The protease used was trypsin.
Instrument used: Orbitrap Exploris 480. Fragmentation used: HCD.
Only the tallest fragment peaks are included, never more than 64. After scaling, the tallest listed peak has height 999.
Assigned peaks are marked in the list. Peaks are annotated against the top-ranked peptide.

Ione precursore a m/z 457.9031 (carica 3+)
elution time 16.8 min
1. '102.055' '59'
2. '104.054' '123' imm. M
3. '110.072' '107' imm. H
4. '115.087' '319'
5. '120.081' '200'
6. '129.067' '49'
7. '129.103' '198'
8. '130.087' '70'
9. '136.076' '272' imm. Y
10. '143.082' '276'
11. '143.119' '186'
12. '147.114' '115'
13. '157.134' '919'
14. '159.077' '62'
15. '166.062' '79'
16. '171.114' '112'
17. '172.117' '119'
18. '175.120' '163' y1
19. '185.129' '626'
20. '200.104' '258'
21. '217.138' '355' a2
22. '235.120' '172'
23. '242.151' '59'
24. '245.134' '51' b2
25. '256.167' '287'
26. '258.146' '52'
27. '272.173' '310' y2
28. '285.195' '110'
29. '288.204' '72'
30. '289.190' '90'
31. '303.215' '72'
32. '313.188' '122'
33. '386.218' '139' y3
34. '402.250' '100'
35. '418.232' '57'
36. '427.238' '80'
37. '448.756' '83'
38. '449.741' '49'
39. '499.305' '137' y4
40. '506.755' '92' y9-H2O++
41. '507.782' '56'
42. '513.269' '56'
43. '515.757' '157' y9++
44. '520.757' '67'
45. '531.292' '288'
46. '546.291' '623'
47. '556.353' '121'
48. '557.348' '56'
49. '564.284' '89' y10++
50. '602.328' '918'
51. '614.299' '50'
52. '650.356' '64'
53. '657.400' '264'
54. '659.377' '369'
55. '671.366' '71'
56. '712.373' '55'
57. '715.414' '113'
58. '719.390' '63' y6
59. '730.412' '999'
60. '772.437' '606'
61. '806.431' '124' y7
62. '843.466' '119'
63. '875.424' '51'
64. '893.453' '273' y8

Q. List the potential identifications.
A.
  MLPHSSGYINPR: 99%
Probable second peptide in the scan: AAGLAENLR (2+, m/z 457.76): 143.08: b2 | 200.10: b3 | 288.20: y2 | 313.19: b4 | 402.25: y3 | 513.27: b6 | 531.29: y4 | 602.33: y5 | 715.41: y6 | 772.44: y7